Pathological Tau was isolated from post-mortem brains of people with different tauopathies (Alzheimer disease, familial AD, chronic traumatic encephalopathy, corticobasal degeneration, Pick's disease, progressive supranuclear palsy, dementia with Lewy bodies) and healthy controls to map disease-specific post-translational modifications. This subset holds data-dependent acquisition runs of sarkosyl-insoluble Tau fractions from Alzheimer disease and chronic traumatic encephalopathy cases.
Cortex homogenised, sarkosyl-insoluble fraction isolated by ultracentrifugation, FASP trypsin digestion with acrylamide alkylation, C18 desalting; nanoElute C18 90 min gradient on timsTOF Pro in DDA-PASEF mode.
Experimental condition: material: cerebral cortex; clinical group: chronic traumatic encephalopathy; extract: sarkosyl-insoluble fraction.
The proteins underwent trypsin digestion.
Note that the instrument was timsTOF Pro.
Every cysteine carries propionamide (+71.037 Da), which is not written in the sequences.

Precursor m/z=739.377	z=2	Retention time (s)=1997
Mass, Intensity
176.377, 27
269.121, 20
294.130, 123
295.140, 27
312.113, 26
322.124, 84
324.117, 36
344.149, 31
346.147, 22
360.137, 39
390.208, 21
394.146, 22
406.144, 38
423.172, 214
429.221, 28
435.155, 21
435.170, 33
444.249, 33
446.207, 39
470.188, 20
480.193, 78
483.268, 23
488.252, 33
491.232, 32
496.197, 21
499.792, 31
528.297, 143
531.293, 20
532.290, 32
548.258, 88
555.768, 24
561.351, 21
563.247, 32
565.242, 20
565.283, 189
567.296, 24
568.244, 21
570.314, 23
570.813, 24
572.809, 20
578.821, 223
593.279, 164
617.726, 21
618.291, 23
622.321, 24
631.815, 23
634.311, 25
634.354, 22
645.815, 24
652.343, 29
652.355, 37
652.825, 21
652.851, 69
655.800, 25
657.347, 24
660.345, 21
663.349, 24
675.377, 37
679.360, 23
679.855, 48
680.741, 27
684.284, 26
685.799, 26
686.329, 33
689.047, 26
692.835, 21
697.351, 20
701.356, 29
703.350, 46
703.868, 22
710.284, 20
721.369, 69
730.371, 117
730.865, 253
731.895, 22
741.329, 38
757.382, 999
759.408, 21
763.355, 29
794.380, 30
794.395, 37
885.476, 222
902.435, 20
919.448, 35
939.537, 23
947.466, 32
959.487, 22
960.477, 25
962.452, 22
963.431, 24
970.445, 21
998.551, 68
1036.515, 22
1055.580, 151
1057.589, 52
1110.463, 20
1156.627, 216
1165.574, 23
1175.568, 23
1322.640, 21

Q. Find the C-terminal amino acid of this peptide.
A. Residue: arginine (R).

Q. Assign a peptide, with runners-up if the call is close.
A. CFTGLKPEQVER
Certainty: high, 99%

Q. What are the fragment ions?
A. a2 at 294.130; b2 at 322.124; b3 at 423.172; b4 at 480.193; y8^2+ at 499.792; y9^2+ at 528.297; y4 at 531.293; a5 at 565.283; y10-NH3^2+ at 570.314; y10-NH3^2+ 13C at 570.813; y10^2+ at 578.821; b5 at 593.279; y11^2+ at 652.355; b6-H2O at 703.350; b6 at 721.369; prec-H2O^2+ at 730.371; prec-NH3^2+ at 730.865; y6 at 757.382; y7 at 885.476; b8 at 947.466; y8 at 998.551; y9 at 1055.580; y10 at 1156.627